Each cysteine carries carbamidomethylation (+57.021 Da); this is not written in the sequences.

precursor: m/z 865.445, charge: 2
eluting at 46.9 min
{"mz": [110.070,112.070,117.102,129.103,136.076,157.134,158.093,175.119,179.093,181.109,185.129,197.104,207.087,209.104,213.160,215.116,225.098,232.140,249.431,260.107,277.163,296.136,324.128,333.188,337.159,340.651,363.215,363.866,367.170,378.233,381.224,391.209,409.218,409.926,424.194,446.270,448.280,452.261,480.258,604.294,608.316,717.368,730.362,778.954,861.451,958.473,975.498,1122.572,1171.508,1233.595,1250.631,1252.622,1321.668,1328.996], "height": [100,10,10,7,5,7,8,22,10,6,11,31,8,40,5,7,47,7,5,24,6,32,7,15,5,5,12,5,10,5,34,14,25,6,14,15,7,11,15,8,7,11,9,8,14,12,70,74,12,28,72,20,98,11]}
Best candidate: IASHAQFNGMNLLTGR, low, 50%; alternatively IASHAQFNGMNILTGR, low, 50%
The I/L forms fit the peaks equally well.
Observed mass: 1728.875 Da
Labelled peaks (first sequence): 175.12 is y1 +R, 232.14 is y2 +G, 333.19 is y3 +T, 446.27 is y4 +L, 861.45 is y8, 975.50 is y9 +N, 1122.57 is y10 +F, 1250.63 is y11 +Q, 1321.67 is y12 +A, 185.13 is b2 +IA, 409.22 is b4 +SH, 480.26 is b5 +A, 608.32 is b6 +Q, 158.09 is y1-17, 215.12 is y2-17, 958.47 is y9-17, 1233.60 is y11-17, 391.21 is b4-18, 157.13 is a2, 381.22 is a4, 452.26 is a5, 181.11 is internal HA-28, 197.10 is internal SH-28, 207.09 is internal SH-18, 209.10 is internal HA, 225.10 is internal SH, 296.14 is internal ASH, 337.16 is internal HAQ, 367.17 is internal ASHA, 424.19 is internal SHAQ, 110.07 is Imm-H

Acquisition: Experimental condition: organism: Treponema pedis; material: cell pellet. Protease for the digest: trypsin. The mass spectrometer was Q Exactive.